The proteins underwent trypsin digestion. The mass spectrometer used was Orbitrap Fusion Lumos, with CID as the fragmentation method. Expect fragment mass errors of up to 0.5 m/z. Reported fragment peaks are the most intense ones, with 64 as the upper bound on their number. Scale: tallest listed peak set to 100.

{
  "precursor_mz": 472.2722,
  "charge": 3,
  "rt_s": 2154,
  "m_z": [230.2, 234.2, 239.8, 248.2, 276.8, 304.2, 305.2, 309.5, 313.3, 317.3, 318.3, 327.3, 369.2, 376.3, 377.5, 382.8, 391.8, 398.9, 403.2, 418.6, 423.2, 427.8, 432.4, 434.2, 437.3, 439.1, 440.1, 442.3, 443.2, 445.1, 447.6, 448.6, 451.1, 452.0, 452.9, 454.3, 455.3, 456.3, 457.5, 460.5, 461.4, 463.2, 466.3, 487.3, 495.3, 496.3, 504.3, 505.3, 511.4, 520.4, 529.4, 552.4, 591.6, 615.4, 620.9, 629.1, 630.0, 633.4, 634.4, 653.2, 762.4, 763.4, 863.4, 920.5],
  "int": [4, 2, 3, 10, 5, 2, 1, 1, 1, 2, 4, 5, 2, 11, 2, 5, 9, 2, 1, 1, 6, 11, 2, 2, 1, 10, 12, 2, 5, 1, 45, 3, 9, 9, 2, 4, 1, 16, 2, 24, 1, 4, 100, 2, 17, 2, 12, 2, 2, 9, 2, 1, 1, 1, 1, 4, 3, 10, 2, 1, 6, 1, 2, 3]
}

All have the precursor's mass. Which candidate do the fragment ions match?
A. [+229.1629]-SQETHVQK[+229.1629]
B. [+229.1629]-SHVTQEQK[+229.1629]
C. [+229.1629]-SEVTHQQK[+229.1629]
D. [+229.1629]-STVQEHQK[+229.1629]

Answer: B
Matched b and y ions by option: 6 for A, 10 for B, 6 for C and 6 for D.

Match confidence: 99%
Peak assignments: y1 at 376.3, y2 at 504.3, y3 at 633.4, b2 at 454.3, b5++ at 391.8, b6++ at 456.3, b7++ at 520.4, b5-H2O++ at 382.8, b6-H2O++ or b6-NH3++ at 447.6, parent-H2O+++ at 466.3, b2 isotope at 455.3, y2 isotope at 505.3, y3 isotope at 634.4